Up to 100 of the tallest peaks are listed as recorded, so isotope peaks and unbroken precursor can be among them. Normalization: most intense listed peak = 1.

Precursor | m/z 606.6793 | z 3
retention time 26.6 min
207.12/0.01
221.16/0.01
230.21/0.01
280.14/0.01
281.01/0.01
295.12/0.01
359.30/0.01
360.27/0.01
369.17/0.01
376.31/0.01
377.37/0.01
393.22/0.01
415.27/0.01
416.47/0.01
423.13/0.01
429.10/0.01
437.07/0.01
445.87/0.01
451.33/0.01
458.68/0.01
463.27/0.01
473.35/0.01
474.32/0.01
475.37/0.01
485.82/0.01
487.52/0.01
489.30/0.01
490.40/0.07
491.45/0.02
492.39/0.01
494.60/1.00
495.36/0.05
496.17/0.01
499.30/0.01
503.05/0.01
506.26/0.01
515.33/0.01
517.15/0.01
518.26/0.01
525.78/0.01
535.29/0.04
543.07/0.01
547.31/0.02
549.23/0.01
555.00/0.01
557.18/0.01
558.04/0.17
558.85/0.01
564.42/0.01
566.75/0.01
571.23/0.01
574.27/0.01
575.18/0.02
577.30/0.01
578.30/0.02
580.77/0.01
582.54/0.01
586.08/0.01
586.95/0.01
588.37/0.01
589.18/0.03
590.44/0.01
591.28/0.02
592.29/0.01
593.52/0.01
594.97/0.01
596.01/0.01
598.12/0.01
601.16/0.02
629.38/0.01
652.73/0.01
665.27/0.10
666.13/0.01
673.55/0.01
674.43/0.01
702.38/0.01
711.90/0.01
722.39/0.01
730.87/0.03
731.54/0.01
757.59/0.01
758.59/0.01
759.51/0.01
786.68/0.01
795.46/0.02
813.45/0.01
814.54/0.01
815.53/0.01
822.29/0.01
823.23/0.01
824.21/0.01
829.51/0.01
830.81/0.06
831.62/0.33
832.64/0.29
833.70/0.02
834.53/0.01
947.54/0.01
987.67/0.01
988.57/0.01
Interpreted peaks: b5++ at 494.60, y5 at 831.62, b8++ at 665.27, y2 at 490.40, y9++ at 730.87, y2 M+1 at 491.45
Best match: [+229.1629]-EGVK[+229.1629]DPEDNK[+229.1629]
Certainty: strong, 85%
Modified residues: a TMT 6/10/11-plex tag on the N-terminus, a TMT 6/10/11-plex tag on K4 and a TMT 6/10/11-plex tag on K10
Formula: C70[13C]12H135N16[15N]3O26
Monoisotopic mass: 1817.0139 Da
Error: +1.2 ppm
Matched intensity: 55%
Source protein: Intermembrane lipid transfer protein VPS13A (VPS13A, Q96RL7)
Protein's organism: Homo sapiens

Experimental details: The origin of the sample is Homo sapiens. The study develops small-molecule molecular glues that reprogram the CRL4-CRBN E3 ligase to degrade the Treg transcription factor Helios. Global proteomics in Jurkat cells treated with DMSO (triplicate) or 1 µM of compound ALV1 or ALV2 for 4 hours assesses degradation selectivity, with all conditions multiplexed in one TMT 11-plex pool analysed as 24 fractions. Conditions of this sample: run type: fraction series; strain: Jurkat; material: cells; health: T-cell acute lymphoblastic leukemia cell line; time: 4 hours; tmt channels: vehicle (DMSO) x3, ALV1 1 µM, ALV2 1 µM; fraction: 18. Enzyme used for proteolysis: trypsin. Mass spectrometer Orbitrap Fusion Lumos, fragmentation CID. Fragment tolerance: 0.5 m/z.